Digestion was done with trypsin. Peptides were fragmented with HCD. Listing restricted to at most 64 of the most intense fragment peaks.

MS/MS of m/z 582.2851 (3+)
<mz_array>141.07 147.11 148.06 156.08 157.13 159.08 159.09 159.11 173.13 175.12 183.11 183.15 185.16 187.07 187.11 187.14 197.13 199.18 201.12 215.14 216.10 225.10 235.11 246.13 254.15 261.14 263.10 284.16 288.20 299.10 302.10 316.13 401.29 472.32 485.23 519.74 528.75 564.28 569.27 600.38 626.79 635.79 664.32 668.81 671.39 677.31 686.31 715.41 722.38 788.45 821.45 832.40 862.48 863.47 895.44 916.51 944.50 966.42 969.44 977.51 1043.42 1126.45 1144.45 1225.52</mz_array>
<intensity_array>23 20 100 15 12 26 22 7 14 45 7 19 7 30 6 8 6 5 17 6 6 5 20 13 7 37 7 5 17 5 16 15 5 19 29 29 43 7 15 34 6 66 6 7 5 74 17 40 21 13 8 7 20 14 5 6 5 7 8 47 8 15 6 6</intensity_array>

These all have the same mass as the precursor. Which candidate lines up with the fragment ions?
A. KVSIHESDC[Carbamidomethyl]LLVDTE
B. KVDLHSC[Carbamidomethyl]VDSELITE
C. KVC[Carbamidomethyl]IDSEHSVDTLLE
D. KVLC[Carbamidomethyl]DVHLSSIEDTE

C: KVC[Carbamidomethyl]IDSEHSVDTLLE. Totals of matched b and y ions: 2 for A, 2 for B, 8 for C and 1 for D.

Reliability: firm
Annotation:
148.06: y1
261.14: y2
832.40: b7
969.44: b8
485.23: b8(2+)
528.75: b9(2+)
635.79: b11(2+)
686.31: b12(2+)
895.44: y8-H2O
519.74: b9-H2O(2+)
569.27: b10-H2O(2+)
626.79: b11-H2O(2+)
677.31: b12-H2O(2+)